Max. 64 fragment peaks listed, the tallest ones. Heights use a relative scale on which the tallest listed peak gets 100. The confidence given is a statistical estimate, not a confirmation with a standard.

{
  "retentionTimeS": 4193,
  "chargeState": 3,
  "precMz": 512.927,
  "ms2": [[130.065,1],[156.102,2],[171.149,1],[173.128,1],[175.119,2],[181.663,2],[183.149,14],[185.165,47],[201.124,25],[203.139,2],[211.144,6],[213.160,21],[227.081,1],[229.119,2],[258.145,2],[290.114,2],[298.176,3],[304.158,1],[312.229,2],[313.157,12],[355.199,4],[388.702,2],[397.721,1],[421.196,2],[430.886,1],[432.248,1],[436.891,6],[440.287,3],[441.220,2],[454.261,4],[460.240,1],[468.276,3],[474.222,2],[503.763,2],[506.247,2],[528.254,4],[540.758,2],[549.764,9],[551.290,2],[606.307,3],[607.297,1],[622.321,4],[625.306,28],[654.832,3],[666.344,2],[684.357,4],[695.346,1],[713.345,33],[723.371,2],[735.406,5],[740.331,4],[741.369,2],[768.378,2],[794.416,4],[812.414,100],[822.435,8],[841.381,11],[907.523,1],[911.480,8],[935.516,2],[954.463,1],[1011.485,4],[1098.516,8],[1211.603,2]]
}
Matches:
  DIPLSGITDPSHER (prob. 0.99)
Modifications: none; Intensity explained: 32%; Bond coverage: 12 of 13; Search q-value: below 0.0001; Observed mass: 1535.759 Da; Stretches of unproven order: D1-I2
Ions assigned: 175.12 (y1) | 201.12 (a2) | 229.12 (b2) | 258.15 (internal LSG) | 298.18 (a3) | 304.16 (y2) | 313.16 (y5++) | 355.20 (internal PLSG) | 421.20 (y7++) | 436.89 (y12+++) | 441.22 (y3) | 506.25 (y9++) | 528.25 (y4) | 540.76 (y10-H2O++) | 549.76 (y10++) | 606.31 (y11++) | 607.30 (y5-H2O) | 625.31 (y5) | 654.83 (y12++) | 740.33 (y6) | 841.38 (y7) | 954.46 (y8) | 1011.49 (y9) | 1098.52 (y10) | 1211.60 (y11)

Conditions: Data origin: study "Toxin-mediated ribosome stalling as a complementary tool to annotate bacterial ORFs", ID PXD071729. The sample originates from Mycobacterium tuberculosis H37Rv. The sample was digested using trypsin. Measured on Orbitrap Eclipse.